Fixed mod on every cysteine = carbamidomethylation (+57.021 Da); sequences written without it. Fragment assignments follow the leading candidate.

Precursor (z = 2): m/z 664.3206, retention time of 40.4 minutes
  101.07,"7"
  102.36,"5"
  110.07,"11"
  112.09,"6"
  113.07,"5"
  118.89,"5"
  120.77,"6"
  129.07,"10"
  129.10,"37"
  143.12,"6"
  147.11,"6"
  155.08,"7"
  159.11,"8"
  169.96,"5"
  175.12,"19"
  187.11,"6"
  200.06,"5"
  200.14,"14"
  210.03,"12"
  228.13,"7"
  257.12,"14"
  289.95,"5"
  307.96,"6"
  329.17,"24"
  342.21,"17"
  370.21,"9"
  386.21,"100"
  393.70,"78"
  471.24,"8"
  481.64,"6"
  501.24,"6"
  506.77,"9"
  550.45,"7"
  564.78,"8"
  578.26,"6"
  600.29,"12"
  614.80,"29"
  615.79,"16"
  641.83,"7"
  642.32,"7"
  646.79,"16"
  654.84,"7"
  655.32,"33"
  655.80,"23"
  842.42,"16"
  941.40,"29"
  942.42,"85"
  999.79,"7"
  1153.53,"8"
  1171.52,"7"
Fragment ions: 386.21 -> y4, 942.42 -> b10, 393.70 -> y7^2+, 655.32 -> p-H2O^2+, 941.40 -> y9-NH3, 655.80 -> p-NH3^2+, 175.12 -> y1, 342.21 -> a5, 257.12 -> b4, 600.29 -> y12^2+, 129.07 -> b2, 370.21 -> b5, 1153.53 -> b13, 564.78 -> y11^2+, 101.07 -> a2, 155.08 -> int(GP), 228.13 -> int(GLG), 112.09 -> immonium R-NH3, 501.24 -> y5
Suggested sequence: GAAGLGDERDGGPR - 0.99
Mods: none; Formula: C52H86N20O21; Monoisotopic mass: 1326.6276 Da; Bonds covered: 8 of 13; Stretches of unproven order: G1-A2, G6-D7, E8-R9, G11-P13

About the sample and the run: Species listed for the study: Homo sapiens and Mus musculus. Protease: trypsin. Instrument used: Q Exactive.